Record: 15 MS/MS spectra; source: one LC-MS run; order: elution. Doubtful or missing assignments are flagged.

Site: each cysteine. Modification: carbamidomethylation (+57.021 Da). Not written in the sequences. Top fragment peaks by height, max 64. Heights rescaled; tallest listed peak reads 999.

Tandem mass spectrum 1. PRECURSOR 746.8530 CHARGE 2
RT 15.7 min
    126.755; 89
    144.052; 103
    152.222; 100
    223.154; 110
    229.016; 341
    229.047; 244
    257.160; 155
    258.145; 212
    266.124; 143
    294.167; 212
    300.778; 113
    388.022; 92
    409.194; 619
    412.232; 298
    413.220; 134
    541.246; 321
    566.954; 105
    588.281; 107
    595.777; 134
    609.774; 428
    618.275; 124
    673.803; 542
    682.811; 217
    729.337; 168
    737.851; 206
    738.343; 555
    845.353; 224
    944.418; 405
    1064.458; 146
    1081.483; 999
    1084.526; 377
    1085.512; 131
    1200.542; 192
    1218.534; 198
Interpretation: KYWQQM(+15.99)EAHAGK
Match confidence: fairly high
Theoretical neutral mass: 1491.6929 Da
Explained intensity: 54%
Fragment assignments: y3-H2O at 257.160, y3-NH3 at 258.145, internal HAG at 266.124, y4 at 412.232, b8^2+ at 541.246, b9^2+ at 609.774, b11^2+ at 673.803, y11^2+ at 682.811, prec-H2O^2+ at 737.851, prec-NH3^2+ at 738.343, b8-NH3 at 1064.458, b8 at 1081.483, b9-H2O at 1200.542, b9 at 1218.534

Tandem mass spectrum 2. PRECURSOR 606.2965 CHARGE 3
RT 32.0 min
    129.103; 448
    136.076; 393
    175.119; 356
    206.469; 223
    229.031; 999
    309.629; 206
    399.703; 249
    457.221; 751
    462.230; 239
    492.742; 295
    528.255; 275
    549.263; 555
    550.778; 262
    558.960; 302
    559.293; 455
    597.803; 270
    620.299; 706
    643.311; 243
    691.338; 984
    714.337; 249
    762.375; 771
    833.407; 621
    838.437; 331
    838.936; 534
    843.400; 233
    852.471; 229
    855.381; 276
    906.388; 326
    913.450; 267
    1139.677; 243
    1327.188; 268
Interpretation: KQQEEAQAAAAAASAESR
Match confidence: high
Theoretical neutral mass: 1815.8711 Da
Explained intensity: 50%
Fragment assignments: y1 at 175.119, b8^2+ at 457.221, y4 at 462.230, b9^2+ at 492.742, b10^2+ at 528.255, y5 at 549.263, y6 at 620.299, b5 at 643.311, y7 at 691.338, b6 at 714.337, y8 at 762.375, y9 at 833.407, b8 at 913.450

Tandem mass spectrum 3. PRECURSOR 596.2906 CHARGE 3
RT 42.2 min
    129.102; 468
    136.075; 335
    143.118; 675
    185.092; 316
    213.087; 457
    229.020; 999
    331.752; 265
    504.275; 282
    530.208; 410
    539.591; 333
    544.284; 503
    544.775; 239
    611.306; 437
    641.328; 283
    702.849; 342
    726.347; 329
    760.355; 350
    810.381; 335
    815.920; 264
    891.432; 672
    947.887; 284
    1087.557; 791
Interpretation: GIPDTSEPVSYHNSGVK
Match confidence: fairly high
Theoretical neutral mass: 1785.8533 Da
Explained intensity: 66%
Fragment assignments: y1-H2O at 129.102, immonium Y at 136.075, a2 at 143.118, internal PD-CO at 185.092, internal PD at 213.087, y5 at 504.275, internal PDTSE at 530.208, y15^3+ at 539.591, y10^2+ at 544.284, y6 at 641.328, y13^2+ at 702.849, y14^2+ at 760.355, y8 at 891.432, y10 at 1087.557

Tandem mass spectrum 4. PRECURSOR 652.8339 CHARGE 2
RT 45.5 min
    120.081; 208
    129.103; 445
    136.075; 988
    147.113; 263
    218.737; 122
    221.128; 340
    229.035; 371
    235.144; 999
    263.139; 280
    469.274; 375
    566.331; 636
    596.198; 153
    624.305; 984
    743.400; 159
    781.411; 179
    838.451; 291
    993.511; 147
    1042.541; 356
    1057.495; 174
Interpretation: YVGFGNTPPPQK
Match confidence: high
Theoretical neutral mass: 1303.6561 Da
Explained intensity: 67%
Fragment assignments: immonium F at 120.081, y1-H2O at 129.103, immonium Y at 136.075, y1 at 147.113, a2 at 235.144, b2 at 263.139, y4 at 469.274, y5 at 566.331, y7 at 781.411, y8 at 838.451, y10 at 1042.541

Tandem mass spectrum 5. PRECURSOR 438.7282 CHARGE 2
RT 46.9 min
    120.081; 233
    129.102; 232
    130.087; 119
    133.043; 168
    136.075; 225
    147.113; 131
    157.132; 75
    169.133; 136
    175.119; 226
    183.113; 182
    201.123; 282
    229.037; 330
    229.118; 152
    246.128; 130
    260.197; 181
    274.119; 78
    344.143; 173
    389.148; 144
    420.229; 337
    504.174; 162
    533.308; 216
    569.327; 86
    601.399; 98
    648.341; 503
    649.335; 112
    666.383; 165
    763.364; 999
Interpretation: LDDICLK
Match confidence: high
Theoretical neutral mass: 875.4423 Da
Explained intensity: 68%
Fragment assignments: y1-H2O at 129.102, y1-NH3 at 130.087, immonium C(cam) at 133.043, y1 at 147.113, a2 at 201.123, b2 at 229.118, internal IC-CO at 246.128, y2 at 260.197, internal IC at 274.119, b3 at 344.143, internal DIC at 389.148, y3 at 420.229, internal DDIC at 504.174, y4 at 533.308, y5 at 648.341, y6 at 763.364

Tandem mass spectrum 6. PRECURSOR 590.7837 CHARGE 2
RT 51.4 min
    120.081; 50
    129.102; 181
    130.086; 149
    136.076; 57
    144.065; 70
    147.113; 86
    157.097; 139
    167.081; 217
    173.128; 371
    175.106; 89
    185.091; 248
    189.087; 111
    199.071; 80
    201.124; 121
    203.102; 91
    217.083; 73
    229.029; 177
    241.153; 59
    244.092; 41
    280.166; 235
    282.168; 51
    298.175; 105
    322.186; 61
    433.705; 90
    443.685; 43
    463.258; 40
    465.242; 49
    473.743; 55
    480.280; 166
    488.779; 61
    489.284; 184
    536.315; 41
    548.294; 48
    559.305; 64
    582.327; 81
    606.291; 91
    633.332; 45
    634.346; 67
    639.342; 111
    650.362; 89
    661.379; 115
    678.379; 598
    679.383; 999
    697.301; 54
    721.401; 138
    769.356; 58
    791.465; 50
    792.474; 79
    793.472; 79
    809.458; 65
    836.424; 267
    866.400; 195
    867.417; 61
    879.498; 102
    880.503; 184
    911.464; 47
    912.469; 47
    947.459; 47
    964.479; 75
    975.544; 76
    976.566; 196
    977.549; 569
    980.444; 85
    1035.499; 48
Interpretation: DTQDANTIFR
Match confidence: fairly high
Theoretical neutral mass: 1179.5520 Da
Explained intensity: 13%
Fragment assignments: immonium F at 120.081, a2 at 189.087, b2-H2O at 199.071, b2 at 217.083, y2 at 322.186, y8-H2O^2+ at 473.743, y4 at 536.315, y5-NH3 at 633.332, y5 at 650.362, y6 at 721.401, y7 at 836.424, y8-NH3 at 947.459, y8 at 964.479

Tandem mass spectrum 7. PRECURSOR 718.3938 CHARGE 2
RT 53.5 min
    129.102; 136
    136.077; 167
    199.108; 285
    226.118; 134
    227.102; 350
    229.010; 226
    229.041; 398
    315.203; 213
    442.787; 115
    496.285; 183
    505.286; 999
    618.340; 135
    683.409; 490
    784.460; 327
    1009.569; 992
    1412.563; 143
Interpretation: LSPEPQTPSLAPAK
Match confidence: fairly high
Theoretical neutral mass: 1434.7718 Da
Explained intensity: 80%
Fragment assignments: y1-H2O at 129.102, internal TP at 199.108, internal PQ at 226.118, internal PE at 227.102, y3 at 315.203, y10-H2O^2+ at 496.285, y10^2+ at 505.286, y12^2+ at 618.340, y7 at 683.409, y8 at 784.460, y10 at 1009.569

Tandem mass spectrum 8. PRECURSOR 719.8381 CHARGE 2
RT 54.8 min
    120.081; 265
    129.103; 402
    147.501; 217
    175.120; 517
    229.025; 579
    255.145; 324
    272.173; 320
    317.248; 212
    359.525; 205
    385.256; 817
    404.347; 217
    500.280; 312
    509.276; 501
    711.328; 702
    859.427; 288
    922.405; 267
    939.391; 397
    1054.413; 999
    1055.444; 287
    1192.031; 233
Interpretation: RNENYFDDIPR
Match confidence: fairly high
Theoretical neutral mass: 1437.6637 Da
Explained intensity: 58%
Fragment assignments: immonium F at 120.081, y1 at 175.120, y2-NH3 at 255.145, y2 at 272.173, y3 at 385.256, y4 at 500.280, prec-NH3^2+ at 711.328, b7 at 939.391, b8 at 1054.413

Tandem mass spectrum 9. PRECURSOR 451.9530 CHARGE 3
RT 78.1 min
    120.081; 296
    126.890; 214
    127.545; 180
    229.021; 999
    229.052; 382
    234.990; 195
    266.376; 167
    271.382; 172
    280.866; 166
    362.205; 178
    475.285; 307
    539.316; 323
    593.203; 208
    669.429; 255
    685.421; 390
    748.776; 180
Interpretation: KLSLNIPIITGGK
Match confidence: fairly high
Theoretical neutral mass: 1352.8391 Da
Explained intensity: 31%
Fragment assignments: y4 at 362.205, y5 at 475.285, b5-NH3 at 539.316, b6 at 669.429, y7 at 685.421

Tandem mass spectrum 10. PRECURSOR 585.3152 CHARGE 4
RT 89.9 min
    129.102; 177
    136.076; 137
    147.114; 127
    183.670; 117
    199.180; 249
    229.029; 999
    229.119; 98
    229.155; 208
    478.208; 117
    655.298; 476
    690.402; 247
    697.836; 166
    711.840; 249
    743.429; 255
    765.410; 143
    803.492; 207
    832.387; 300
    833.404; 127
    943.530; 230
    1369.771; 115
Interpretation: LDVNKM(+15.99)DPHENILLSTLEIK
Match confidence: fairly high
Theoretical neutral mass: 2337.2250 Da
Explained intensity: 42%
Fragment assignments: y1-H2O at 129.102, y1 at 147.114, b2 at 229.119, internal PHEN at 478.208, b11^2+ at 655.298, y6 at 690.402, b12^2+ at 711.840, y7 at 803.492, b7 at 832.387

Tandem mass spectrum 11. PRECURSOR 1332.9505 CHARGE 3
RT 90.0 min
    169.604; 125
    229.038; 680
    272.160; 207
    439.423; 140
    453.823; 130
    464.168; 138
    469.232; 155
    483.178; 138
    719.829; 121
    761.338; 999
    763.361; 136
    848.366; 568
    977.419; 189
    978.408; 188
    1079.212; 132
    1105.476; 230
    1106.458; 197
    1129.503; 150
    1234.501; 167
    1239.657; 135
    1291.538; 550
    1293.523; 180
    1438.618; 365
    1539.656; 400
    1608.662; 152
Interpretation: SLASQPTELNSEVLEQSQQSTSLTFGEGAESPGGQSCR
Match confidence: low
Fragment assignments: b3 at 272.160, b5-H2O at 469.232, y7 at 761.338, y8 at 848.366, y9 at 977.419, y11 at 1105.476, y12 at 1234.501, y13 at 1291.538, y14 at 1438.618, y15 at 1539.656

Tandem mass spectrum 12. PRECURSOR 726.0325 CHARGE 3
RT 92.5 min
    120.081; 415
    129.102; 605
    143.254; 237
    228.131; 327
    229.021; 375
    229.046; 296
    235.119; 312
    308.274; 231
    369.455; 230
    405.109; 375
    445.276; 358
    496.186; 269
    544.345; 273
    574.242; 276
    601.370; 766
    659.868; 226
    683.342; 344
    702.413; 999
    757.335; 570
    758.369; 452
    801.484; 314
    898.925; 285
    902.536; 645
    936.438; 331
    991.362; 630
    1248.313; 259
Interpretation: CEDVETAEGVALTVTGVAQVK
Match confidence: fairly high
Theoretical neutral mass: 2175.0729 Da
Explained intensity: 48%
Fragment assignments: y1-H2O at 129.102, b3 at 405.109, y4 at 445.276, y5 at 544.345, y6 at 601.370, y7 at 702.413, y8 at 801.484, y9 at 902.536, b9 at 991.362

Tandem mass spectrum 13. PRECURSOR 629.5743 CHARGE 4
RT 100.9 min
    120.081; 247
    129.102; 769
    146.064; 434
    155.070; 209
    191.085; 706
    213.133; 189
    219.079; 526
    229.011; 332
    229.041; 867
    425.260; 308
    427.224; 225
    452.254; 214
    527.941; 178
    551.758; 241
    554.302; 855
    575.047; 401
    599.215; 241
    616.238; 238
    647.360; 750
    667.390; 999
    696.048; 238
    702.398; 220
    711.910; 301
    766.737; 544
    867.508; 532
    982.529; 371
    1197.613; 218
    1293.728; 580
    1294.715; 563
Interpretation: MSPDAM(+15.99)NALFKPTIDSIIEHLR
Match confidence: fairly high
Theoretical neutral mass: 2514.2611 Da
Explained intensity: 48%
Fragment assignments: immonium F at 120.081, a2 at 191.085, y3^2+ at 213.133, b2 at 219.079, y3 at 425.260, y4 at 554.302, internal PDAM(+15.99)NA at 616.238, y11^2+ at 647.360, y5 at 667.390, y12-H2O^2+ at 702.398, y7 at 867.508, y8 at 982.529

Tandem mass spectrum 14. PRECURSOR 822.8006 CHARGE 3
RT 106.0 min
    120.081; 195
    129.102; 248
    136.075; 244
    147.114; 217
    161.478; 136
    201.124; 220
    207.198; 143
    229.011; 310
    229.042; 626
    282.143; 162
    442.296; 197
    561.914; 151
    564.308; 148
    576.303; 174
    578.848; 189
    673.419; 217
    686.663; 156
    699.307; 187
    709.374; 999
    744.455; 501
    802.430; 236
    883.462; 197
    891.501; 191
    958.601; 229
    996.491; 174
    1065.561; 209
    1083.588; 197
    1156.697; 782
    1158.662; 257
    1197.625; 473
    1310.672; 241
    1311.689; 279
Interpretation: KLSIPDNDLSNLPTTIASLVNLK
Match confidence: fairly high
Theoretical neutral mass: 2465.3741 Da
Explained intensity: 46%
Fragment assignments: y1-H2O at 129.102, y1 at 147.114, internal LS at 201.124, b4 at 442.296, y11^2+ at 578.848, y6 at 673.419, y7 at 744.455, b8 at 883.462, y9 at 958.601, b10-H2O at 1065.561, b10 at 1083.588, y11 at 1156.697, b11 at 1197.625, b12 at 1310.672

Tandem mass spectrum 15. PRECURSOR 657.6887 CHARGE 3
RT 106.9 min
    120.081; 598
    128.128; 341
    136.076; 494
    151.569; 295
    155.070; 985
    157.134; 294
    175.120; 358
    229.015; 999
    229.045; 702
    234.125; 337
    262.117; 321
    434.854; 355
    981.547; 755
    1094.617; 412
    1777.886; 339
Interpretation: NFATAMQILSGLEHLAVR
Match confidence: low
Fragment assignments: immonium F at 120.081, y1 at 175.120, a2 at 234.125, b2 at 262.117, y9 at 981.547, y10 at 1094.617

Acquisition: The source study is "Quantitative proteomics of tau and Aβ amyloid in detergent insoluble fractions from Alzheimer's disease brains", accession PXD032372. Organism of origin: Homo sapiens. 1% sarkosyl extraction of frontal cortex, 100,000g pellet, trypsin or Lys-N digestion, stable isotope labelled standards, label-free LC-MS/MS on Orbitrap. Conditions of this sample: material: frontal cortex; clinical group: Alzheimer's disease. The digesting enzyme was trypsin. For these measurements the instrument was Orbitrap Eclipse and fragmentation was done by HCD.